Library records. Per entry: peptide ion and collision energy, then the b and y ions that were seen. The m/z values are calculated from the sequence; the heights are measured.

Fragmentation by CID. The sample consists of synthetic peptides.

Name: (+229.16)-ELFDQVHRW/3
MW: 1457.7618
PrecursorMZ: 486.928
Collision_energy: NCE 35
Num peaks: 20
205.097 10 y1
249.632 30 y3++
299.166 14 y4++
359.213 17 b1
361.198 37 y2
363.196 18 y5++
420.709 18 y6++
472.297 65 b2
494.243 1 y7++
498.257 100 y3
549.793 24 b7++
550.785 8 y8++
597.326 44 y4
619.365 48 b3
627.843 31 b8++
725.384 10 y5
734.392 64 b4
840.411 3 y6
862.451 45 b5
961.519 12 b6

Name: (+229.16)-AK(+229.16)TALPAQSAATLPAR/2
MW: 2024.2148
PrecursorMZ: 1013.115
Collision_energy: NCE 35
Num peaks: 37
343.209 7 y3
456.293 1 y4
457.756 1 y9++
541.801 3 y11++
557.341 3 y5
620.395 6 b8++
628.378 4 y6
633.862 1 y13++
658.465 17 b2
663.911 6 b9++
684.386 3 y14++
699.415 12 y7
734.948 17 b11++
759.513 14 b3
785.472 17 b12++
786.447 17 y8
830.550 46 b4
842.014 4 b13++
863.015 32 y15++
890.540 3 b14++
914.505 13 y9
926.059 32 b15++
943.634 91 b5
985.543 13 y10
1082.595 100 y11
1111.724 3 b7
1195.679 16 y12
1239.782 4 b8
1266.716 17 y13
1326.815 23 b9
1367.764 20 y14
1397.852 45 b10
1468.889 6 b11
1569.937 3 b12
1683.021 19 b13
1725.022 6 y15
1851.110 13 b15

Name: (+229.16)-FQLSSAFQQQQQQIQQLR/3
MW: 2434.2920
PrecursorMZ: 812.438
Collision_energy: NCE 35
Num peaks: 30
288.203 15 y2
377.239 4 b1
416.262 37 y3
457.264 2 y7++
505.297 13 b2
521.294 7 y8++
544.320 100 y4
585.323 7 y9++
618.381 13 b3
649.352 15 y10++
657.404 41 y5
705.413 17 b4
713.381 17 y11++
785.463 57 y6
786.916 22 y12++
863.482 41 b6
865.950 4 y14++
913.521 33 y7
966.008 2 y16++
1010.551 61 b7
1030.038 2 y17++
1041.580 20 y8
1138.609 39 b8
1169.639 11 y9
1266.668 17 b9
1297.697 4 y10
1394.727 11 b10
1425.756 2 y11
1522.785 7 b11
1650.844 2 b12

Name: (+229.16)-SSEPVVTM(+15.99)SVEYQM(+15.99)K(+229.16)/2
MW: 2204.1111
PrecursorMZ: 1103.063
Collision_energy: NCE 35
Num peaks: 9
533.277 100 b3
729.398 50 b5
814.433 25 y4
828.466 75 b6
929.514 25 b7
943.476 25 y5
1377.659 50 y9
1391.693 25 b11
1672.849 50 y12

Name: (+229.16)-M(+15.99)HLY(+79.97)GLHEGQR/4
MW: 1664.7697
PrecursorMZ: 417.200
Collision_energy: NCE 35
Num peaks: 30
175.119 7 y1
245.124 3 y4++
257.636 20 b2++
303.178 3 y2
313.654 13 y5++
314.178 14 b3++
347.150 1 y8+++
360.199 48 y3
370.196 3 y6++
377.206 7 b1
384.845 100 y9+++
393.186 68 b7+++
398.707 51 y7++
430.531 5 y10+++
435.693 4 b4++
436.200 17 b8+++
455.207 6 b9+++
464.203 18 b5++
489.242 70 y4
497.893 9 b10+++
514.265 39 b2
520.221 71 y8++
520.746 40 b6++
576.763 32 y9++
589.275 20 b7++
626.300 4 y5
627.349 2 b3
645.293 1 y10++
796.406 2 y7
1040.484 3 b6

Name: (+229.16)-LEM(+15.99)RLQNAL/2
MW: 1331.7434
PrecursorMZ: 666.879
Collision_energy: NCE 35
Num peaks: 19
203.139 1 y2
317.182 3 y3
343.254 18 b1
357.716 1 y6++
388.220 2 b4++
431.234 6 y7++
445.241 4 y4
472.297 48 b2
508.792 8 b6++
558.325 25 y5
565.813 27 b7++
601.332 100 b8++
619.332 9 b3
714.426 3 y6
775.433 3 b4
861.461 30 y7
888.517 5 b5
990.504 13 y8
1016.576 3 b6

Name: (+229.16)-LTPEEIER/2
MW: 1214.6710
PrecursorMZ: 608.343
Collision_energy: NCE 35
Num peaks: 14
175.119 11 y1
304.162 3 y2
338.169 1 y5++
343.254 41 b1
417.246 58 y3
444.302 49 b2
546.288 50 y4
670.397 55 b4
675.331 2 y5
772.384 65 y6
799.440 100 b5
873.431 66 y7
912.524 38 b6
1041.567 72 b7

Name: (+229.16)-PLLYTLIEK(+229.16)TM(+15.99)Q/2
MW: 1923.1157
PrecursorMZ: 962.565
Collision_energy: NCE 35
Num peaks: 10
440.307 50 b2
553.391 75 b3
554.318 50 y7++
716.454 50 b4
752.417 25 y4
765.489 100 b9++
817.502 100 b5
881.460 100 y5
994.544 25 y6
1043.670 50 b7

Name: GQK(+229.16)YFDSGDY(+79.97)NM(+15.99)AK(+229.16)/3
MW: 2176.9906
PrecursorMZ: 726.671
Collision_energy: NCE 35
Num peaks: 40
272.176 6 b3++
297.678 2 y3++
353.708 3 b4++
354.699 11 y4++
376.276 100 y1
427.242 5 b5++
447.313 90 y2
476.214 4 y5++
484.756 7 b6++
528.272 11 b7++
533.728 12 y6++
543.345 27 b3
556.782 11 b8++
562.238 35 y7++
594.348 39 y3
605.754 57 y8++
614.296 31 b9++
663.268 63 y9++
706.409 81 b4
708.391 73 y4
735.811 11 b10++
736.802 4 y10++
792.832 13 b11++
818.334 19 y11++
853.477 36 b5
866.350 40 b12++
901.868 9 b13++
951.421 22 y5
968.504 48 b6
996.963 4 y12++
1055.536 15 b7
1060.992 5 y13++
1066.448 4 y6
1112.557 7 b8
1123.469 7 y7
1210.501 6 y8
1227.584 4 b9
1325.528 4 y9
1470.614 1 b10
1472.597 4 y10

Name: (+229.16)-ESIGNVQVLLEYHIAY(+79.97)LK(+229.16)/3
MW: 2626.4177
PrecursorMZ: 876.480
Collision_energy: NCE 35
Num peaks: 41
359.213 4 b1
376.276 31 y1
402.217 1 y4++
446.245 4 b2
458.759 1 y5++
489.360 17 y2
527.288 21 y6++
559.329 7 b3
608.820 12 y7++
616.350 7 b4
673.341 5 y8++
729.883 8 y9++
730.393 22 b5
732.389 24 y3
786.425 16 y10++
803.427 100 y4
829.462 20 b6
835.960 13 y11++
856.464 54 b13++
899.989 5 y12++
913.006 51 b14++
916.511 49 y5
948.525 29 b15++
949.523 9 y13++
957.520 23 b7
1006.545 3 y14++
1035.055 8 y15++
1053.570 22 y6
1056.589 27 b8
1070.040 20 b16++
1091.597 6 y16++
1126.582 29 b17++
1135.113 9 y17++
1169.673 21 b9
1216.633 11 y7
1282.757 13 b10
1345.675 3 y8
1411.799 19 b11
1458.760 3 y9
1571.844 1 y10
1574.863 18 b12